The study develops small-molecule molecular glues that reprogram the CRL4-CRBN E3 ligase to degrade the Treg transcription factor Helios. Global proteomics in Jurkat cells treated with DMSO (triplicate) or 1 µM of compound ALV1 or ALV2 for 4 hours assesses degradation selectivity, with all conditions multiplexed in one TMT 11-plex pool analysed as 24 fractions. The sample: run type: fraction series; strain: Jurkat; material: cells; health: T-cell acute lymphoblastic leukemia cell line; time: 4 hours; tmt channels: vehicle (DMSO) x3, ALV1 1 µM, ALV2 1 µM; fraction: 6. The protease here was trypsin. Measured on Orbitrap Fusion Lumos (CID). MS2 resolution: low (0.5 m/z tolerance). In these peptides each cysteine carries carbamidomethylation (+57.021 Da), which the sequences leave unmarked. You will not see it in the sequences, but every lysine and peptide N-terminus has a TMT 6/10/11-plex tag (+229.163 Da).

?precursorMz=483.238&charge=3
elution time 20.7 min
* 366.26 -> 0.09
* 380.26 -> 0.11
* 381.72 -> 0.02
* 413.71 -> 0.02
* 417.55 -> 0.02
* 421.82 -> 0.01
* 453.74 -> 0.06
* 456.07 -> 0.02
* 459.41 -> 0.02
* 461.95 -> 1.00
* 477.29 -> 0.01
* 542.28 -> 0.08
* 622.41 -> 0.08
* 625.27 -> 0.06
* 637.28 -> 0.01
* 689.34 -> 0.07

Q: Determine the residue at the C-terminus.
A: Arginine, symbol R.

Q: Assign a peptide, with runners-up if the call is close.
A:
1. TQYHM[+15.9949]GYFR	0.99

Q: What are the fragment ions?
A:
380.26: b4++
622.41: b3
542.28: y4
689.34: y5
453.74: b5++
413.71: y6++
459.41: b2

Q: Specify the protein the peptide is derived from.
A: Histone PARylation factor 1 (HPF1, Q9NWY4), residues 125 to 133.

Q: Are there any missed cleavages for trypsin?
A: No site was missed.

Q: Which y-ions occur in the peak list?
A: y4, y5 and y6.